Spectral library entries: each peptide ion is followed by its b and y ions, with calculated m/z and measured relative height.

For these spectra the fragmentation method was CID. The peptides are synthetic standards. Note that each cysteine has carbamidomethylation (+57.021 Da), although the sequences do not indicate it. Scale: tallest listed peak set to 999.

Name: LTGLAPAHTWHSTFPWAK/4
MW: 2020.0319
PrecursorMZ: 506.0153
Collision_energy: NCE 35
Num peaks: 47
147.113 4 y1
215.139 284 b2
218.150 7 y2
251.145 8 y4++
272.160 25 b3
324.679 9 y5++
325.168 25 y8+++
375.203 14 y6++
381.219 17 b8++
385.245 23 b4
387.194 20 y9+++
395.877 13 b11+++
404.229 8 y3
418.719 68 y7++
420.877 36 y10+++
424.888 31 b12+++
456.282 34 b5
458.570 19 b13+++
487.248 300 y8++
490.242 90 y12+++
501.282 10 y4
522.593 300 y13+++
553.334 11 b6
580.288 21 y9++
583.967 74 y15+++
624.372 28 b7
625.649 45 b17+++
630.812 281 y10++
636.657 999 y17+++
636.828 999 b12++
648.350 60 y5
687.352 19 b13++
699.341 20 y11++
734.860 9 y12++
749.398 29 y6
760.886 5 b14++
761.430 5 b8
783.386 368 y13++
818.905 104 y14++
836.430 24 y7
862.478 1 b9
875.447 14 y15++
903.957 2 y16++
954.481 5 y17++
973.489 3 y8
1159.568 1 y9
1260.616 3 y10

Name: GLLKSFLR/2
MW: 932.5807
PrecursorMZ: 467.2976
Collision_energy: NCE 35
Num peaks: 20
171.113 63 b2
175.119 53 y1
206.650 1 b4++
250.166 2 b5++
284.197 52 b3
288.203 20 y2
323.700 1 b6++
325.703 133 y5++
380.242 1 b7++
382.245 441 y6++
412.292 16 b4
435.271 127 y3
438.787 60 y7++
499.324 30 b5
522.303 999 y4
646.392 11 b6
650.398 565 y5
759.476 42 b7
763.482 190 y6
876.567 1 y7

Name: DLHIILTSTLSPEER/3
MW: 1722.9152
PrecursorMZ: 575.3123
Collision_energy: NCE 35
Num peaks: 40
175.119 13 y1
183.592 5 b3++
229.118 8 b2
240.134 3 b4++
265.632 78 y4++
304.162 20 y2
309.148 103 y5++
353.218 5 b6++
365.690 44 y6++
403.742 2 b7++
416.214 42 y7++
433.204 43 y3
447.258 38 b8++
459.730 86 y8++
479.261 48 b4
497.782 232 b9++
510.254 18 y9++
530.257 413 y4
554.324 999 b10++
566.796 105 y10++
592.345 31 b5
597.840 395 b11++
617.289 863 y5
623.338 43 y11++
646.366 12 b12++
679.880 5 y12++
705.429 32 b6
710.888 6 b13++
730.373 176 y6
748.409 21 y13++
775.409 13 b14++
804.951 3 y14++
806.477 70 b7
831.421 57 y7
893.509 18 b8
918.453 12 y8
994.557 92 b9
1019.500 7 y9
1107.641 28 b10
1194.673 20 b11

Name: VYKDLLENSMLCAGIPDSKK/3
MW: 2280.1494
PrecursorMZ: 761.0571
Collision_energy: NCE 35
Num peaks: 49
239.137 10 y4++
263.139 46 b2
275.208 20 y2
287.663 45 y5++
310.176 12 b5++
344.205 30 y6++
362.240 115 y3
391.234 39 b3
408.235 47 y8++
431.239 34 b7++
477.267 21 y4
488.250 129 y9++
488.261 129 b8++
506.261 94 b4
531.777 90 b9++
544.792 75 y10++
574.320 822 y5
597.297 72 b10++
610.312 93 y11++
619.345 122 b5
687.404 200 y6
710.850 253 y13++
732.429 240 b6
744.425 678 y7
769.373 13 b13++
775.371 164 y14++
797.884 115 b14++
815.462 268 y8
831.913 251 y15++
854.426 100 b15++
861.472 101 b7
888.455 295 y16++
945.969 999 y17++
960.466 74 b17++
975.493 388 y9
975.515 388 b8
1003.982 159 b18++
1010.016 982 y18++
1062.547 65 b9
1088.577 181 y10
1091.548 113 y19++
1193.587 87 b10
1219.617 35 y11
1306.649 71 y12
1306.671 71 b11
1466.702 15 b12
1537.739 2 b13
1594.760 21 b14
1707.844 15 b15

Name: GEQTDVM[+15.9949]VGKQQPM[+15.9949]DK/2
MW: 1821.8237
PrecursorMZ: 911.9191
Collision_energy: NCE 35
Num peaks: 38
262.140 10 y2
315.130 43 b3
409.175 50 y3
416.178 57 b4
474.234 4 y8++
506.228 892 y4
523.769 15 y9++
531.205 118 b5
531.250 118 b10++
595.280 34 b11++
630.273 237 b6
634.286 96 y5
646.820 228 y11++
659.309 16 b12++
704.334 105 y12++
707.835 21 b13++
754.858 129 y13++
762.345 174 y6
777.308 150 b7
781.353 36 b14++
818.887 323 y14++
838.866 663 b15++
876.377 309 b8
883.408 232 y15++
890.440 119 y7
933.398 85 b9
947.461 845 y8
1046.530 303 y9
1061.493 114 b10
1189.552 207 b11
1193.565 400 y10
1292.634 283 y11
1317.610 999 b12
1407.661 65 y12
1414.663 19 b13
1508.708 26 y13
1561.698 38 b14
1676.725 42 b15

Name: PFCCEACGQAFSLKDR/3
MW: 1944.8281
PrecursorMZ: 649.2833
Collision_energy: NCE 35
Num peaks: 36
245.128 56 b2
266.166 4 y4++
290.146 24 y2
309.682 19 y5++
383.216 77 y6++
405.159 71 b3
418.241 104 y3
418.735 104 y7++
482.764 17 y8++
511.275 75 y9++
531.325 69 y4
565.190 46 b4
591.290 248 y10++
618.357 213 y5
626.809 179 y11++
691.330 95 y12++
694.232 83 b5
765.269 263 b6
765.425 263 y6
771.345 323 y13++
828.852 13 b14++
836.462 154 y7
851.361 999 y14++
924.895 357 y15++
925.300 357 b7
964.521 19 y8
982.322 15 b8
1021.543 41 y9
1110.380 31 b9
1181.417 52 b10
1181.573 52 y10
1252.610 6 y11
1328.486 8 b11
1381.653 5 y12
1528.602 4 b13
1541.683 1 y13

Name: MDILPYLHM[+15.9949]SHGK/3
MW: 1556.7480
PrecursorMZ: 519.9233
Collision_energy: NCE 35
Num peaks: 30
147.113 1 y1
171.100 2 y3++
204.134 4 y2
214.616 2 y4++
247.075 124 b2
288.134 8 y5++
341.193 22 y3
356.663 15 y6++
360.159 112 b3
413.205 14 y7++
428.225 19 y4
473.243 65 b4
492.255 31 b8++
494.737 30 y8++
543.263 687 y9++
565.772 21 b9++
570.296 11 b5
575.261 14 y5
599.805 510 y10++
609.288 6 b10++
656.348 999 y11++
677.818 6 b11++
706.328 46 b12++
712.320 20 y6
713.861 957 y12++
733.359 3 b6
825.404 6 y7
846.443 3 b7
988.467 1 y8
1085.520 8 y9